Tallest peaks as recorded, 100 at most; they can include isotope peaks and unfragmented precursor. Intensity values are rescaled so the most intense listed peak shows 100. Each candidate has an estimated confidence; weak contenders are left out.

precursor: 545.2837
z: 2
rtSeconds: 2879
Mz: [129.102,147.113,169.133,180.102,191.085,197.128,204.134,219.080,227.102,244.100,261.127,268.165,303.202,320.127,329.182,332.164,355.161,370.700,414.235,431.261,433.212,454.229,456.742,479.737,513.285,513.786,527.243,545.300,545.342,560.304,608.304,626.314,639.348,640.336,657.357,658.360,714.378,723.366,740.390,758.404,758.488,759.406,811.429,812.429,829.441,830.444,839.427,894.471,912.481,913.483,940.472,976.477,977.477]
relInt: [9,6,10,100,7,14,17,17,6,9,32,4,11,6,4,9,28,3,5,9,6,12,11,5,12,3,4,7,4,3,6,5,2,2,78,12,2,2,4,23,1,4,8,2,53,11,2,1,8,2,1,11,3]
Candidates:
#1 IM(+15.99)ATPEQVGK [99%]
Formula: C46H80N12O16S
Calculated monoisotopic mass: 1088.5536 Da
Precursor error: -0.7 ppm
Cleavages seen: 9 of 9
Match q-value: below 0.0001
Order not shown by the fragments: none
What each peak is: 147.113: y(1), 204.134: y(2), 303.202: y(3), 431.261: y(4), 560.304: y(5), 657.357: y(6), 329.182: y(6)^2, 758.404: y(7), 829.441: y(8), 976.477: y(9), 261.127: b(2), 332.164: b(3), 433.212: b(4), 129.102: y(1)-H2O, 414.235: y(4)-NH3, 639.348: y(6)-H2O, 640.336: y(6)-NH3, 740.390: y(7)-H2O, 370.700: y(7)-H2O^2, 811.429: y(8)-H2O, 912.481: y(9)-CH4SO, 479.737: y(9)-H2O^2, 197.128: b(2)-CH4SO, 268.165: b(3)-CH4SO, 723.366: b(7)-CH4SO, 513.285: precursor-CH4SO^2, 191.085: internal M(+15.99)A-CO, 219.080: internal M(+15.99)A, 227.102: internal PE, 320.127: internal M(+15.99)AT, 355.161: internal PEQ, 454.229: internal PEQV, 513.786: precursor-CH4SO^2 isotope, 658.360: y(6) isotope, 759.406: y(7) isotope, 812.429: y(8)-H2O isotope, 830.444: y(8) isotope, 913.483: y(9)-CH4SO isotope, 977.477: y(9) isotope

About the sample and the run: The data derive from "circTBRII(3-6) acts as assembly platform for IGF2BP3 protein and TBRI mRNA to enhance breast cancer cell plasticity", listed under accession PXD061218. The sample was obtained from Homo sapiens. Digestion protease: trypsin. Fragmentation by HCD; spectra measured on Orbitrap Exploris 480.